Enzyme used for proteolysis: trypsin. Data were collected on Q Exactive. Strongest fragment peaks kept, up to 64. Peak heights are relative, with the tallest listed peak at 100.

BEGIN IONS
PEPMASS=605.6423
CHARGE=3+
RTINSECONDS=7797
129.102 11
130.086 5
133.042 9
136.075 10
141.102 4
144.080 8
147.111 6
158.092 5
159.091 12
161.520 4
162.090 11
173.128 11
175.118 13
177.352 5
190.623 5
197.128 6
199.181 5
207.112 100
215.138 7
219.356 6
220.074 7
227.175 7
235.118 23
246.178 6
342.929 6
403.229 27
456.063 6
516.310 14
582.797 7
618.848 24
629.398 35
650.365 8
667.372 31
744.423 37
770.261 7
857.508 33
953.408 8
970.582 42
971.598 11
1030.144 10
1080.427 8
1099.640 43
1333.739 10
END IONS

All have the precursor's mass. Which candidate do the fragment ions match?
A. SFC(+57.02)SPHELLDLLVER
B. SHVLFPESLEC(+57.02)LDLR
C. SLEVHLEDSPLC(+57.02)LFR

A.

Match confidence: secure
Identified fragments: y1 175.118 | y3 403.229 | y4 516.310 | y5 629.398 | y6 744.423 | y7 857.508 | y8 970.582 | y9 1099.640 | y10²⁺ 618.848 | y11 1333.739 | y11²⁺ 667.372 | y1-NH3 158.092 | a2 207.112 | internal LL-CO 199.181 | internal LL 227.175 | internal PH 235.118 | imm C(cam) 133.042